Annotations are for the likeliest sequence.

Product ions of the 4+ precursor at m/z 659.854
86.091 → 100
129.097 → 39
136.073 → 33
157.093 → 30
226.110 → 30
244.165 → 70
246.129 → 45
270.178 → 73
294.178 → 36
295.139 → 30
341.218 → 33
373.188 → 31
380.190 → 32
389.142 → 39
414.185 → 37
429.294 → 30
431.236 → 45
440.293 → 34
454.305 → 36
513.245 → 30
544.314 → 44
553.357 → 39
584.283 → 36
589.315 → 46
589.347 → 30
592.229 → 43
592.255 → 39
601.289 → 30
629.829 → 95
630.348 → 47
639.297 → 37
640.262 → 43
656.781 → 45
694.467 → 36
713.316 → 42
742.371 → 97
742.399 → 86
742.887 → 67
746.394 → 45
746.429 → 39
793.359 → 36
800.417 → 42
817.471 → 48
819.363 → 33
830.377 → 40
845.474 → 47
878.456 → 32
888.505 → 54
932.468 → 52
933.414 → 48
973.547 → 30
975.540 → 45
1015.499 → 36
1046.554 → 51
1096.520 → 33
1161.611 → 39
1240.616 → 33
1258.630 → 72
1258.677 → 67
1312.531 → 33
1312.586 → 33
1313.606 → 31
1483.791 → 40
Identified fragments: 244.165 = y2+ +PK | 544.314 = y5+ +DGK | 746.394 = y7+ +TT | 845.474 = y8+ +V | 973.547 = y9+ +Q | 1161.611 = y11+ +GM | 1258.630 = y12+ +P | 629.829 = y12++ | 742.371 = y15++ +PGA | 270.178 = b3+ +GVL | 454.305 = b5+ +IA | 1240.616 = y12-H2O+
Leading candidate: GVLIAVLDTGVDPGAPGMQVTTDGKPK (90%)
Elemental formula: C115H194N30O38S
Calculated mass: 2635.3891 Da
Bond coverage: 10 of 26
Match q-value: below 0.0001
Species: Homo sapiens
Neutral mass: 2635.387 Da
Residues the ladder does not order: G1-L3, I4-A5, V6-D12, P13-A15, G17-M18, D23-K25, P26-K27

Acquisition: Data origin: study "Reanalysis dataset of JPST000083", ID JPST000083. The sample material stems from Homo sapiens. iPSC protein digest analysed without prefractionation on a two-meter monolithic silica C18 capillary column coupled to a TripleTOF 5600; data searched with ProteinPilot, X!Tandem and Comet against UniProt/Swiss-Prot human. The sample: strain: 414C2 induced pluripotent stem cell line; material: cells. Proteins were subjected to digestion with trypsin. Mass spectrometer used: TripleTOF 5600.